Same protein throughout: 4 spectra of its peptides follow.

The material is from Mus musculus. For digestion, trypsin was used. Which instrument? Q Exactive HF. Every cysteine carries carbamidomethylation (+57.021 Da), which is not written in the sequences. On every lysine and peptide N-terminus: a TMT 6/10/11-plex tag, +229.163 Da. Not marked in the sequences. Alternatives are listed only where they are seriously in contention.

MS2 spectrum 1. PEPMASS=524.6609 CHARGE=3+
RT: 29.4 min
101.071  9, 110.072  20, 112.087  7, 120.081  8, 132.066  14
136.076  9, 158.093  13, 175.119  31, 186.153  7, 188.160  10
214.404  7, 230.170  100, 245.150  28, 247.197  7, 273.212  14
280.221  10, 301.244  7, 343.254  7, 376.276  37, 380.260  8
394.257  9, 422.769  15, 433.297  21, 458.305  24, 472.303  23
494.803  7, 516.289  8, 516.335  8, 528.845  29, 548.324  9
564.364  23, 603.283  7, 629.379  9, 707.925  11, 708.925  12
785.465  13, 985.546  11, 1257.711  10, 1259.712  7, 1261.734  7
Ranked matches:
  KAEGVLAAQAR (confidence 99%)
Ion assignments: 101.071 is imm Q; 112.087 is imm R-NH3; 158.093 is y1-NH3; 175.119 is y1; 230.170 is cleaved tag; 394.257 is b3^2; 422.769 is b4^2; 472.303 is b5^2; 516.289 is y5; 528.845 is b6^2; 564.364 is b7^2; 629.379 is y6; 785.465 is y8; 985.546 is y10

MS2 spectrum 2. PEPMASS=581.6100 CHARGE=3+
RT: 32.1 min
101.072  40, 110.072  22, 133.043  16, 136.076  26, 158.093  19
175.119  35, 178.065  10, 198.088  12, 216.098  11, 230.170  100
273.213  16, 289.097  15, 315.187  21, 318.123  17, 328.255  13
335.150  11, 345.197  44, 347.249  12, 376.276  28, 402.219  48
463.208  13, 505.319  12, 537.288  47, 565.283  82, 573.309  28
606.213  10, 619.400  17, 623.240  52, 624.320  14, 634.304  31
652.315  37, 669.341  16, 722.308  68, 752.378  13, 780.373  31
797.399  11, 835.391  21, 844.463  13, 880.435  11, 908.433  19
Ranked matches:
  DGYSQQIVCQCR (confidence 99%)
Ion assignments: 101.072 is imm Q; 133.043 is imm C(cam); 136.076 is imm Y; 158.093 is y1-NH3; 175.119 is y1; 198.088 is SQ-H2O internal; 216.098 is SQ internal; 230.170 is cleaved tag; 289.097 is CQ internal; 318.123 is y2-NH3; 335.150 is y2; 345.197 is b1; 402.219 is b2; 463.208 is y3; 537.288 is a3; 565.283 is b3; 606.213 is y4-NH3; 623.240 is y4; 624.320 is a4; 634.304 is b4-H2O; 652.315 is b4; 722.308 is y5; 752.378 is a5; 780.373 is b5; 835.391 is y6; 880.435 is a6; 908.433 is b6

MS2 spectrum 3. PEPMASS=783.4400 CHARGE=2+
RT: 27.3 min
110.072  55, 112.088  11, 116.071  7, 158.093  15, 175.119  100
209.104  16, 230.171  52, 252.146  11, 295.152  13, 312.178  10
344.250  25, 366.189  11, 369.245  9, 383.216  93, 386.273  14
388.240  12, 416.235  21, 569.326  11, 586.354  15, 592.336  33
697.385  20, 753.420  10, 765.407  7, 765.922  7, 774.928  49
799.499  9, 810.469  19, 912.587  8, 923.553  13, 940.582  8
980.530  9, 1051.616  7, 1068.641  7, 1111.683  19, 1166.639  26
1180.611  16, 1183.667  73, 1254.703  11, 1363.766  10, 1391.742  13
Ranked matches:
  RAEQLLQDAHR (confidence 99%)
Ion assignments: 110.072 is imm H; 112.088 is imm R-NH3; 158.093 is y1-NH3; 175.119 is y1; 209.104 is AH internal; 230.171 is cleaved tag; 295.152 is y2-NH3; 312.178 is y2; 366.189 is y3-NH3; 383.216 is y3; 386.273 is b1; 569.326 is b3-NH3; 586.354 is b3; 592.336 is b8^2; 697.385 is b4-NH3; 774.928 is prec-NH3^2; 810.469 is b5-NH3; 912.587 is a6; 923.553 is b6-NH3; 940.582 is b6; 980.530 is y8; 1051.616 is b7-NH3; 1068.641 is b7; 1166.639 is b8-NH3; 1180.611 is y10; 1183.667 is b8; 1254.703 is b9

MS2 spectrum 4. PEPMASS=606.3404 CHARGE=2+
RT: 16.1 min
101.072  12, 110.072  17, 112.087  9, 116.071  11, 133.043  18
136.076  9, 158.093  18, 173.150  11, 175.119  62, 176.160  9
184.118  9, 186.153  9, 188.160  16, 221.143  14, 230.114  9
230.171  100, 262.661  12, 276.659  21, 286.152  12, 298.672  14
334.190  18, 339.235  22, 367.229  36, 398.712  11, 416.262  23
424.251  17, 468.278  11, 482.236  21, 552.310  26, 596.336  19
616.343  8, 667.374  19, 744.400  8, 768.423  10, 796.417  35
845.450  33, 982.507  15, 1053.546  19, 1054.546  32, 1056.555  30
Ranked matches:
  HTQAELQR (confidence 99%)
Ion assignments: 101.072 is imm Q; 110.072 is imm H; 112.087 is imm R-NH3; 158.093 is y1-NH3; 175.119 is y1; 230.114 is TQ internal; 230.171 is cleaved tag; 286.152 is y2-NH3; 334.190 is b4^2; 339.235 is a1; 367.229 is b1; 398.712 is b5^2; 416.262 is y3; 468.278 is b2; 596.336 is b3; 616.343 is y5; 667.374 is b4; 744.400 is y6; 768.423 is a5; 796.417 is b5; 845.450 is y7

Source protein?
Laminin subunit beta-2 (Lamb2, Q61292).